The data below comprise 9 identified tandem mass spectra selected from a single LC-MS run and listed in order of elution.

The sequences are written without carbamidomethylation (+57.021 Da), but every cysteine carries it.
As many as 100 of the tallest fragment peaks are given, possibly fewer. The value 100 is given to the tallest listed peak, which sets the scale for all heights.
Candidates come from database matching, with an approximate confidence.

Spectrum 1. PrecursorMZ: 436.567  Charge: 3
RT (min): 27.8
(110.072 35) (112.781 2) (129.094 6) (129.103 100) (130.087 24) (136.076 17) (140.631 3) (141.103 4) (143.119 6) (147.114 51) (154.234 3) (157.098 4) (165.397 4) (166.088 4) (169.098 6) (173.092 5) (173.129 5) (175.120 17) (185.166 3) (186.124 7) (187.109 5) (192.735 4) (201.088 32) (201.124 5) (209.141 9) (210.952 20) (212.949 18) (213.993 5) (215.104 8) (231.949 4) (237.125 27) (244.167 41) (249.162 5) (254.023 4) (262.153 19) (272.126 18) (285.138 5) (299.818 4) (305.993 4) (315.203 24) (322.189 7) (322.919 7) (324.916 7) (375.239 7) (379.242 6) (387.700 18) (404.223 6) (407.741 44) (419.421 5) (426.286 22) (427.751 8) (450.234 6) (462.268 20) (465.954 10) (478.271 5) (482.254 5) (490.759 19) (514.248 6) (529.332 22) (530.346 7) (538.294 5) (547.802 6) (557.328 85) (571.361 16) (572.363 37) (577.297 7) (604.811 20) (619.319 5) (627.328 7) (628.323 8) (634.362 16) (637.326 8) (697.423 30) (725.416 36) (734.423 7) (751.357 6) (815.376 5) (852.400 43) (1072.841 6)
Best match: VDIKTSSDSISR
Posterior probability: 0.99
Other contenders: none in contention
Monoisotopic mass: 1306.6729 Da | Matched intensity: 23% | Bonds covered: 10 of 11 | Precursor neutral mass: 1306.679 Da
Annotated peaks:
y1: 175.120
a2: 187.109
b2: 215.104
y2: 262.153
y3: 375.239
y4: 462.268
y9²⁺: 490.759
y10-H2O²⁺: 538.294
b5: 557.328
y5: 577.297
y11²⁺: 604.811
b6-NH3: 627.328
y7: 751.357
y8: 852.400

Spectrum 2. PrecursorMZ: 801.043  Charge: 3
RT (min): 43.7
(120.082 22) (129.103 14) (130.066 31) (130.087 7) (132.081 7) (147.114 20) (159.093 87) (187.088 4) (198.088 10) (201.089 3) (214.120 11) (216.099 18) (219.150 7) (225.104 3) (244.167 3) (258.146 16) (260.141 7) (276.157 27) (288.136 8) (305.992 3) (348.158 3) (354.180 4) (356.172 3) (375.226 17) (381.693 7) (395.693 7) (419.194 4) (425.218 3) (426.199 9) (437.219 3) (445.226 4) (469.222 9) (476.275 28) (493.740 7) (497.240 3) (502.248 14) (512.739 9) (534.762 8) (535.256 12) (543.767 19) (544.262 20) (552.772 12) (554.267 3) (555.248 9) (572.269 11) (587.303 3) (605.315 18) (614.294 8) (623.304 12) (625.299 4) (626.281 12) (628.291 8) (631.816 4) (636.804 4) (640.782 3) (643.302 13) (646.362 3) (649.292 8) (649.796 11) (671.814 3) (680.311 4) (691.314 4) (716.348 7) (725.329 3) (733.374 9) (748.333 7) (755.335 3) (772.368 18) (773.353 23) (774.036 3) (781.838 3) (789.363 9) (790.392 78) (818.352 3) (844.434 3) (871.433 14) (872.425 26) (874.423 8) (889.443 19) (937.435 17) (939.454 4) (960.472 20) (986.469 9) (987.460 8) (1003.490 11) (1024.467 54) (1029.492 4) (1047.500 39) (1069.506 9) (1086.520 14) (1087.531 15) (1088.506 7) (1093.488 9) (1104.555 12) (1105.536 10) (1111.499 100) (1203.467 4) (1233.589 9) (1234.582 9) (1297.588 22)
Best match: QDKAEAFVNTWSSM[Oxidation]GQETVEK
Posterior probability: 0.99
Other contenders: none in contention
Monoisotopic mass: 2400.0904 Da | Matched intensity: 83% | Bonds covered: 16 of 20 | Precursor neutral mass: 2400.107 Da
Annotated peaks:
immonium F: 120.082
y1-H2O: 129.103
y2-NH3²⁺: 130.066
y1-NH3: 130.087
y1: 147.114
immonium W: 159.093
internal AE: 201.089
internal VN: 214.120
a2: 216.099
y2-H2O: 258.146
internal TW-CO: 260.141
y2: 276.157
internal TW: 288.136
internal EAF: 348.158
b3-H2O: 354.180
y3: 375.226
b7²⁺: 395.693
internal AEAF: 419.194
b4-H2O: 425.218
b4-NH3: 426.199
y8-CH4SO²⁺: 437.219
b8²⁺: 445.226
y8²⁺: 469.222
y4: 476.275
b9-NH3²⁺: 493.740
b9²⁺: 502.248
y9²⁺: 512.739
b10-H2O²⁺: 543.767
b10-NH3²⁺: 544.262
b10²⁺: 552.772
b5-H2O: 554.267
b5-NH3: 555.248
b5: 572.269
y5-H2O: 587.303
y5: 605.315
b6-H2O: 625.299
b6-NH3: 626.281
b11-H2O²⁺: 636.804
y11-NH3²⁺: 640.782
b6: 643.302
y11²⁺: 649.292
y11²⁺ isotope: 649.796
y12-NH3²⁺: 691.314
y6-NH3: 716.348
y6: 733.374
y13-NH3²⁺: 748.333
b7-H2O: 772.368
b7-NH3: 773.353
y7: 790.392
b8-H2O: 871.433
b8-NH3: 872.425
b8: 889.443
y8: 937.435
y9-CH4SO: 960.472
b9-NH3: 986.469
b9: 1003.490
y9: 1024.467
y10-CH4SO: 1047.500
b10-H2O: 1086.520
b10-H2O isotope: 1087.531
y10-H2O: 1093.488
y10: 1111.499
y11: 1297.588

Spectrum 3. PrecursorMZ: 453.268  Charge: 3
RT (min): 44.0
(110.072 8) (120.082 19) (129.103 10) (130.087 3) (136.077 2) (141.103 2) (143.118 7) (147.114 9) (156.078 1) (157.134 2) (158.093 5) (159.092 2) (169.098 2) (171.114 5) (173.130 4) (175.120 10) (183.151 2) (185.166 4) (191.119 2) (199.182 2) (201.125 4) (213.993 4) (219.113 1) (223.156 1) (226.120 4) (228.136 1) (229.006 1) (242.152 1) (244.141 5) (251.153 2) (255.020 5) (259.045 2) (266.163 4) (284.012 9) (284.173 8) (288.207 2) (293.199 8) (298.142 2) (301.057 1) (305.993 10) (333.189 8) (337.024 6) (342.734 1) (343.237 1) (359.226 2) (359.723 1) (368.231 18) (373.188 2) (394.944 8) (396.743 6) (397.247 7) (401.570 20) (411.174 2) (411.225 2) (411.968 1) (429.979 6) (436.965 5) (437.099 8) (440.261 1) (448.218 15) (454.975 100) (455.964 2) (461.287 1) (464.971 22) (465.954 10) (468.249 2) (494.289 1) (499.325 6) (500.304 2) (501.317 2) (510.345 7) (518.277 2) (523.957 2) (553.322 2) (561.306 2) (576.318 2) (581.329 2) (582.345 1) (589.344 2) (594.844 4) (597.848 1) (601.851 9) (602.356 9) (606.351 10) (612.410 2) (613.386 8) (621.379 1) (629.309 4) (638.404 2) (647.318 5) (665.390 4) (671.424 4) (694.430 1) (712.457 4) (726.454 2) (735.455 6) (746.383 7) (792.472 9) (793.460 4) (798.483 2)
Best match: [Acetyl]-LPAELGPQLLHK
Posterior probability: 0.99
Other contenders: none in contention
Monoisotopic mass: 1356.7765 Da | Matched intensity: 25% | Bonds covered: 8 of 11 | Precursor neutral mass: 1356.782 Da
Annotated peaks:
immonium H: 110.072
y1-H2O: 129.103
y1-NH3: 130.087
y1: 147.114
y2-H2O: 266.163
y2: 284.173
y6²⁺: 368.231
y7²⁺: 396.743
y11³⁺: 401.570
y4: 510.345
y10²⁺: 553.322
y11²⁺: 601.851
y11²⁺ isotope: 602.356
b11²⁺: 606.351
y5-NH3: 621.379
y5: 638.404
y6: 735.455
y7: 792.472

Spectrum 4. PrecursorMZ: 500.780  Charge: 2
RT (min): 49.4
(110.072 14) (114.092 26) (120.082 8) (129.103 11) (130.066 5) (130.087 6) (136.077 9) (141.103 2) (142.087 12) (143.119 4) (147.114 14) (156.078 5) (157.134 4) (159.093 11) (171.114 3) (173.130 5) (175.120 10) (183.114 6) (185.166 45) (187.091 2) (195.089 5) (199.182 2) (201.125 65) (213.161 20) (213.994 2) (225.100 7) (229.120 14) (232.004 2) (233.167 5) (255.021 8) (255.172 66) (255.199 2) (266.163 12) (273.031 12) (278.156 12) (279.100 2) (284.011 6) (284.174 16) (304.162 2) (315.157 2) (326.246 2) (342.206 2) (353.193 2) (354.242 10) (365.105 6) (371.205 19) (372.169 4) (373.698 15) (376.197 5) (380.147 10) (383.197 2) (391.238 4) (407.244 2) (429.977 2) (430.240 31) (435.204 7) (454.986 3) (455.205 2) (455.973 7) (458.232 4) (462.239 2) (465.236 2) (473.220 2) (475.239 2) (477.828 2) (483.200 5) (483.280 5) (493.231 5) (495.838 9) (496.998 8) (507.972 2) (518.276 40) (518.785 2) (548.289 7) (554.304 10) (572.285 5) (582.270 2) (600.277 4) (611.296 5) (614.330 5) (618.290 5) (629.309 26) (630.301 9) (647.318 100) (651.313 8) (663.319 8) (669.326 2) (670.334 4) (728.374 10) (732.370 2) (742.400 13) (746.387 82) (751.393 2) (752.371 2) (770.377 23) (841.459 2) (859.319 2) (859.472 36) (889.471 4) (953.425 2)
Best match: [Acetyl]-VLVEFSHK
Posterior probability: 0.99
Other contenders: none in contention
Monoisotopic mass: 999.5389 Da | Matched intensity: 68% | Bonds covered: 7 of 7 | Precursor neutral mass: 999.545 Da
Annotated peaks:
immonium H: 110.072
a1: 114.092
immonium F: 120.082
y1-H2O: 129.103
y1-NH3: 130.087
b1: 142.087
y1: 147.114
internal LV-CO: 185.166
internal VE-CO: 201.125
internal LV: 213.161
internal SH: 225.100
internal VE: 229.120
b2: 255.172
y2-H2O: 266.163
y2: 284.174
y5-H2O²⁺: 315.157
a3: 326.246
internal LVE: 342.206
y3-H2O: 353.193
b3: 354.242
y3: 371.205
internal FSH: 372.169
y6²⁺: 373.698
y7²⁺: 430.240
b4: 483.280
y4: 518.276
y5-H2O: 629.309
y5: 647.318
y6-H2O: 728.374
y6: 746.387
y7-H2O: 841.459
y7: 859.472

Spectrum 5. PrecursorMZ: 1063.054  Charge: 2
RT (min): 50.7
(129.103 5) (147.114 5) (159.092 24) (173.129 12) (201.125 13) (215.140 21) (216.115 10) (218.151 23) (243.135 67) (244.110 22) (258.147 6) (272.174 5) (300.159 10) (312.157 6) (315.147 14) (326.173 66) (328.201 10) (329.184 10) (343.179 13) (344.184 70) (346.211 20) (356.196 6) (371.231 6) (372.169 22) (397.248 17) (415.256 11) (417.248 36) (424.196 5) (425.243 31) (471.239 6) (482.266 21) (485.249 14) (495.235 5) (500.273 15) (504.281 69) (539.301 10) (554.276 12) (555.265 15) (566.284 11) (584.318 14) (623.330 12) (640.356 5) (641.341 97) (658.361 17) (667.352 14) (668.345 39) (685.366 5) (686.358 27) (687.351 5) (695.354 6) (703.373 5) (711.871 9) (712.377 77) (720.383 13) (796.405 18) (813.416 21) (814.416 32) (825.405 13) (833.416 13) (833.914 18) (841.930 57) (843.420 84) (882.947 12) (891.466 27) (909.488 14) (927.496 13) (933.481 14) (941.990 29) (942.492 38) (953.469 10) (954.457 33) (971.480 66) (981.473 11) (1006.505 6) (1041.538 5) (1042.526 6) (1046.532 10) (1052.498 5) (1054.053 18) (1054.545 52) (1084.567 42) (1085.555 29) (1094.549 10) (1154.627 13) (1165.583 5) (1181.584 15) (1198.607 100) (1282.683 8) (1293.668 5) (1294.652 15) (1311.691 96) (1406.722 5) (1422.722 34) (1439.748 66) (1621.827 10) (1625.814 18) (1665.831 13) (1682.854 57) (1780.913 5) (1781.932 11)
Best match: LETVGWQLNLQMAHSAQAK
Posterior probability: 0.99
Other contenders: none in contention
Monoisotopic mass: 2124.0786 Da | Matched intensity: 87% | Bonds covered: 18 of 18 | Precursor neutral mass: 2124.093 Da
Annotated peaks:
y1-H2O: 129.103
y1: 147.114
immonium W: 159.092
y2-NH3: 201.125
a2: 215.140
internal GW-CO: 216.115
y2: 218.151
b2: 243.135
internal GW: 244.110
internal TVG: 258.147
internal WQ: 315.147
b3-H2O: 326.173
y3-H2O: 328.201
y3-NH3: 329.184
internal VGW: 343.179
b3: 344.184
y3: 346.211
internal QLN: 356.196
internal GWQ: 372.169
y4: 417.248
internal HSAQ: 424.196
b4-H2O: 425.243
internal VGWQ: 471.239
b5-H2O: 482.266
b5: 500.273
y5: 504.281
y6-H2O: 623.330
y6: 641.341
a6: 658.361
b6-H2O: 668.345
b6: 686.358
y7-NH3: 695.354
y13-NH3²⁺: 711.871
y7: 712.377
y13²⁺: 720.383
b7-H2O: 796.405
y14²⁺: 813.416
b7: 814.416
y8-H2O: 825.405
y15-NH3²⁺: 833.416
y15-NH3²⁺ isotope: 833.914
y15²⁺: 841.930
y8: 843.420
y16-NH3²⁺: 882.947
y16²⁺: 891.466
b8-H2O: 909.488
b8: 927.496
y17-NH3²⁺: 933.481
y17²⁺: 941.990
y17²⁺ isotope: 942.492
y9-H2O: 953.469
y9-NH3: 954.457
y9: 971.480
y18²⁺: 1006.505
b9: 1041.538
p-H2O²⁺: 1054.053
p-NH3²⁺: 1054.545
y10: 1084.567
b10: 1154.627
y11-NH3: 1181.584
y11: 1198.607
b11: 1282.683
y12-H2O: 1293.668
y12-NH3: 1294.652
y12: 1311.691
y13-NH3: 1422.722
y13: 1439.748
b14: 1621.827
y15-NH3: 1665.831
y15: 1682.854
y16: 1781.932

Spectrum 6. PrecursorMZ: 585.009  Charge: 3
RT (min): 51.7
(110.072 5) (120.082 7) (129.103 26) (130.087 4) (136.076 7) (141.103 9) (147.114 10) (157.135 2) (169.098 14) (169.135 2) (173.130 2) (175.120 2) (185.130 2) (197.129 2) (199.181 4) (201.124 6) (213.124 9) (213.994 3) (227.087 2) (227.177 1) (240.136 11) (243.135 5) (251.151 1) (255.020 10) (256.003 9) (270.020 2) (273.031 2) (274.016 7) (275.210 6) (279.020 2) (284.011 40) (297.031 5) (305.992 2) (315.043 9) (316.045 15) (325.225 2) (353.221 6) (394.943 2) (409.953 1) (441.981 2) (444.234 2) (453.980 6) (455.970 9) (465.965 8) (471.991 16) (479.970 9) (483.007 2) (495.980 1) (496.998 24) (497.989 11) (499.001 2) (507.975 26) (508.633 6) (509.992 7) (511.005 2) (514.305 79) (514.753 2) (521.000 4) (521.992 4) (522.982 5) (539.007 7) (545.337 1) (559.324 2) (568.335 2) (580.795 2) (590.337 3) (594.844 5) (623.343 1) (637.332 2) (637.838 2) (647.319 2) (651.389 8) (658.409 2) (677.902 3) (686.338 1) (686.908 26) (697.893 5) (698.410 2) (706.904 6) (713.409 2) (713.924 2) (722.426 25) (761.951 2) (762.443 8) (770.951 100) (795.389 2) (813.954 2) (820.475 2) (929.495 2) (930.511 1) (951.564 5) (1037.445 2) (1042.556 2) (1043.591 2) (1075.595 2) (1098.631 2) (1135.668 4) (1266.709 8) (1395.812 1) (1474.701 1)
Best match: [Acetyl]-AVPAALILRESPSMKK
Posterior probability: 0.99
Other contenders: none in contention
Monoisotopic mass: 1751.9968 Da | Matched intensity: 45% | Bonds covered: 9 of 15 | Precursor neutral mass: 1752.005 Da
Annotated peaks:
y1-H2O: 129.103
y1-NH3: 130.087
y1: 147.114
a2: 185.130
b2: 213.124
internal PAA: 240.136
y2: 275.210
internal PAAL: 353.221
internal PSMK: 444.234
y14³⁺: 514.305
y5: 590.337
y10²⁺: 594.844
y11²⁺: 651.389
y12-H2O²⁺: 677.902
y12²⁺: 686.908
y13²⁺: 722.426
y14-H2O²⁺: 761.951
y14-NH3²⁺: 762.443
y14²⁺: 770.951
y9: 1075.595

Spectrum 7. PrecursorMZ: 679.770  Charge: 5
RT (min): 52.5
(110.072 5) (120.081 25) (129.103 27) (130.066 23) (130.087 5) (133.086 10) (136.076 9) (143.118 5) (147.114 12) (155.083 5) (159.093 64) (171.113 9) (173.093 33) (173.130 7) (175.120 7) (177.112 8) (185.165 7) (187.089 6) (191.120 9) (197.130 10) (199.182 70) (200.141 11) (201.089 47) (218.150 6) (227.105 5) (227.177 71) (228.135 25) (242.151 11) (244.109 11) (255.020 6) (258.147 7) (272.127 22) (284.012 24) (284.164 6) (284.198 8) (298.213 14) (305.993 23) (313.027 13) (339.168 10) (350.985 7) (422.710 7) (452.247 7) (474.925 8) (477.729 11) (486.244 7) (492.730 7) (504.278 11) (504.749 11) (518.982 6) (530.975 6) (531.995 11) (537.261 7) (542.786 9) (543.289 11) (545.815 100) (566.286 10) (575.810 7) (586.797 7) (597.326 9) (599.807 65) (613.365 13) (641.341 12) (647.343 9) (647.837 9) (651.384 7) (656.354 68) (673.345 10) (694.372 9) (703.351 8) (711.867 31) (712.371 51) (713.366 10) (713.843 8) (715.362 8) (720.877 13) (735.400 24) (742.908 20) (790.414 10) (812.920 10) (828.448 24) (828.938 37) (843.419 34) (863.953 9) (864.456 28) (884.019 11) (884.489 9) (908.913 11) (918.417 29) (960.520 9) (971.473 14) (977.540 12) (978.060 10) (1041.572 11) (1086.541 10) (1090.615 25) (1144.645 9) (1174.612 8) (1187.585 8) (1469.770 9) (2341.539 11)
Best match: FRQRILAPCKLETVGWQLNLQMAHSAQAK
Posterior probability: 0.90
Other contenders: none in contention
Monoisotopic mass: 3393.7914 Da | Matched intensity: 32% | Bonds covered: 10 of 28 | Precursor neutral mass: 3393.814 Da
Annotated peaks:
immonium H: 110.072
immonium F: 120.081
y1-H2O: 129.103
y1-NH3: 130.087
y1: 147.114
immonium W: 159.093
y2-H2O: 200.141
y2: 218.150
internal TVG: 258.147
internal ILA: 298.213
y9-NH3²⁺: 477.729
y9²⁺: 486.244
y5: 504.278
y10²⁺: 542.786
y10²⁺ isotope: 543.289
y11²⁺: 599.807
y6: 641.341
y12-H2O²⁺: 647.343
y12-NH3²⁺: 647.837
y12²⁺: 656.354
y7-H2O: 694.372
y13-NH3²⁺: 711.867
y7: 712.371
y8: 843.419
y9: 971.473

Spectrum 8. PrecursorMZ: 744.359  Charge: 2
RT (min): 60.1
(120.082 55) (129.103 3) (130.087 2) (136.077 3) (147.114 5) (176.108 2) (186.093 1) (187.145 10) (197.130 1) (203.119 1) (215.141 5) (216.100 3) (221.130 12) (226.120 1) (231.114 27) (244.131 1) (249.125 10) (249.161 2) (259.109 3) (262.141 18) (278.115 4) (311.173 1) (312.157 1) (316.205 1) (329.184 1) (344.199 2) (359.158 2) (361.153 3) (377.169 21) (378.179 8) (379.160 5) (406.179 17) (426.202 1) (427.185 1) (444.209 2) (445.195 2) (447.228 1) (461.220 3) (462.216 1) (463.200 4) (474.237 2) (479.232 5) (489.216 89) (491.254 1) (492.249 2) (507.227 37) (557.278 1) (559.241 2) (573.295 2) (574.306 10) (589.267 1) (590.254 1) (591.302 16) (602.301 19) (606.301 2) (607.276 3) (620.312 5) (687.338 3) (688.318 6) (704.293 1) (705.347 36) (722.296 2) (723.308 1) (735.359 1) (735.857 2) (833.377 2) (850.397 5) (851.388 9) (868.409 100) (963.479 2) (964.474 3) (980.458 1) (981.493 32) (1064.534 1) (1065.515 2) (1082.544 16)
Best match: [Gln->pyro-Glu]-QFFTLYNTLDDK
Posterior probability: 0.99
Other contenders: none in contention
Monoisotopic mass: 1486.6980 Da | Matched intensity: 93% | Bonds covered: 9 of 11 | Precursor neutral mass: 1486.703 Da
Annotated peaks:
immonium F: 120.082
y1-H2O: 129.103
y1-NH3: 130.087
immonium Y: 136.077
y1: 147.114
internal TL-CO: 187.145
internal TL-H2O: 197.130
internal TL: 215.141
internal NT: 216.100
internal FT-CO: 221.130
a2: 231.114
y2-H2O: 244.131
internal FT: 249.125
b2: 259.109
y2: 262.141
internal YN: 278.115
internal NTL-H2O: 311.173
internal NTL: 329.184
y3-H2O: 359.158
internal YNT-H2O: 361.153
y3: 377.169
a3: 378.179
internal YNT: 379.160
b3: 406.179
internal NTLD: 444.209
internal TLDD: 445.195
a4: 479.232
b4-H2O: 489.216
y8²⁺: 491.254
internal TLYN: 492.249
b4: 507.227
y5-H2O: 573.295
y5: 591.302
b5-H2O: 602.301
y10-H2O²⁺: 606.301
b5: 620.312
y6-H2O: 687.338
y6-NH3: 688.318
y6: 705.347
p-H2O²⁺: 735.359
p-H2O²⁺ isotope: 735.857
y7-H2O: 850.397
y7-NH3: 851.388
y7: 868.409
y8-H2O: 963.479
y8-NH3: 964.474
b8-H2O: 980.458
y8: 981.493
y9-H2O: 1064.534
y9-NH3: 1065.515
y9: 1082.544

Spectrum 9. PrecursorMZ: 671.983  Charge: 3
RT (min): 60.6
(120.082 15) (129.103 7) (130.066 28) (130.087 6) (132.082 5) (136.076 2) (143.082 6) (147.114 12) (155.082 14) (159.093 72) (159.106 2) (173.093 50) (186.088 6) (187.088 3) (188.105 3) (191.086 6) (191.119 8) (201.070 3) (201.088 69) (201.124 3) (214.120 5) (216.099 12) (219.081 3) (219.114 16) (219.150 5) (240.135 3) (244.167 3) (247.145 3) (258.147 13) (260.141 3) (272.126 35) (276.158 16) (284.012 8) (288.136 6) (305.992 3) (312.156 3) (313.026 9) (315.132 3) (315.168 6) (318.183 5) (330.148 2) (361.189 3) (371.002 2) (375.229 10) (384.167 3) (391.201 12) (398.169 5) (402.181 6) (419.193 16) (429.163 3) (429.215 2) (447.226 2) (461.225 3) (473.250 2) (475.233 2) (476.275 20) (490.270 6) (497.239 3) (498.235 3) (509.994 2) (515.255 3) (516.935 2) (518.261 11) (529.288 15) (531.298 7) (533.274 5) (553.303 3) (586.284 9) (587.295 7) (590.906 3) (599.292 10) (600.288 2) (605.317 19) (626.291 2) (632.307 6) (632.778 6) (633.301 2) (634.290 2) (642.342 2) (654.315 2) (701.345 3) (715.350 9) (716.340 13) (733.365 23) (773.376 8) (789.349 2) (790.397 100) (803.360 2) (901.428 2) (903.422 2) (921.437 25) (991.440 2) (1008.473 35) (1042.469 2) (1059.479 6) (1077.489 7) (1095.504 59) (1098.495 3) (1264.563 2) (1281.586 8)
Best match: AEAFVNTWSSMGQETVEK
Posterior probability: 0.99
Other contenders: none in contention
Monoisotopic mass: 2012.9150 Da | Matched intensity: 76% | Bonds covered: 15 of 17 | Precursor neutral mass: 2012.927 Da
Annotated peaks:
immonium F: 120.082
y1-H2O: 129.103
y1-NH3: 130.087
y1: 147.114
immonium W: 159.093
a2: 173.093
internal GQ: 186.088
internal NT-CO: 188.105
internal SM-CO: 191.086
internal AF-CO: 191.119
internal SM-H2O: 201.070
b2: 201.088
internal TV: 201.124
internal VN: 214.120
internal NT: 216.099
internal SM: 219.081
internal AF: 219.114
internal FV-CO: 219.150
internal FV: 247.145
y2-H2O: 258.147
internal TW-CO: 260.141
b3: 272.126
y2: 276.158
internal TW: 288.136
internal GQE: 315.132
internal VNT: 315.168
internal AFV: 318.183
internal FVN: 361.189
y3: 375.229
internal NTW-H2O: 384.167
a4: 391.201
internal NTW: 402.181
b4: 419.193
internal EAFV: 447.226
y8²⁺: 461.225
y4: 476.275
a5: 490.270
b5: 518.261
y5: 605.317
b6: 632.307
y11-NH3²⁺: 632.778
b7-H2O: 715.350
y7-NH3: 773.376
y7: 790.397
b8-H2O: 901.428
y8-H2O: 903.422
y8: 921.437
y9-NH3: 991.440
y9: 1008.473
y10-H2O: 1077.489
y10: 1095.504
y11-NH3: 1264.563
y11: 1281.586

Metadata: Sample species: Homo sapiens. Proteins were cut into peptides with trypsin. Fragmented using HCD.